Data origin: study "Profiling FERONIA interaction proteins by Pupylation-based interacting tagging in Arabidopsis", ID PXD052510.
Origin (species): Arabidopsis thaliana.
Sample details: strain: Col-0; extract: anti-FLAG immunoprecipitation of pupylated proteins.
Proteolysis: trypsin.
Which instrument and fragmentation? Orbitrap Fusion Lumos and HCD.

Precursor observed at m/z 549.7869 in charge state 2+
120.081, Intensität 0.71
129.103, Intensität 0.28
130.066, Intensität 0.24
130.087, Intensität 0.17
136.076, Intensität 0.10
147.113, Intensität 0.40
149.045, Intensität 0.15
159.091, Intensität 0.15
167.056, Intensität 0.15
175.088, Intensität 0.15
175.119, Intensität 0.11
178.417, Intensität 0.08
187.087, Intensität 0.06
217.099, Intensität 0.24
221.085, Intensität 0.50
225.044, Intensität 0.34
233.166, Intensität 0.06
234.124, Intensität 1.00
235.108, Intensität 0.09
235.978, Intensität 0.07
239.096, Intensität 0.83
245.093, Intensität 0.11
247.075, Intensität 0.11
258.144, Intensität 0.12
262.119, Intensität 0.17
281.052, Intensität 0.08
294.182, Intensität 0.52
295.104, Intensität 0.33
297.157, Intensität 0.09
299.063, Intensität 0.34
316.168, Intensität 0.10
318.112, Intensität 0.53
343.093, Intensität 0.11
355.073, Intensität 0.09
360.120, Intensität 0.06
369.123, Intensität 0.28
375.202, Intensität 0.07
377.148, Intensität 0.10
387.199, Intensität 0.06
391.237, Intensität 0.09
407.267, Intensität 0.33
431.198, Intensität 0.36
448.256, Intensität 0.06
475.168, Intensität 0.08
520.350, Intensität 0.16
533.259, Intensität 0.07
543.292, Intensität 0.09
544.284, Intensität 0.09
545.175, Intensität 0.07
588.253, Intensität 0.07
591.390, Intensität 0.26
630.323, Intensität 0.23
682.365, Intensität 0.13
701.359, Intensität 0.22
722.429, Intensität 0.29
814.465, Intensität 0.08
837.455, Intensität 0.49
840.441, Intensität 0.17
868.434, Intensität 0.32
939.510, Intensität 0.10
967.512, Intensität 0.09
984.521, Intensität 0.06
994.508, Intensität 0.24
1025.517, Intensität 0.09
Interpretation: NFDMAIIFK
Assignment confidence: confident
Mass error: +1.2 ppm | Share of listed intensity explained: 46% | Bonds covered: 8 of 8 | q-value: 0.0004 | Precursor neutral mass: 1097.559 Da | Residues the ladder does not order: none
Peak labels: [(147.11, "y1"), (294.18, "y2"), (407.27, "y3"), (520.35, "y4"), (591.39, "y5"), (722.43, "y6"), (837.46, "y7"), (984.52, "y8"), (262.12, "b2"), (377.15, "b3"), (129.10, "y1-H2O"), (130.09, "y1-NH3"), (245.09, "b2-NH3"), (360.12, "b3-NH3"), (234.12, "a2"), (316.17, "MAI internal"), (318.11, "DMA internal"), (431.20, "DMAI internal"), (120.08, "imm. F")]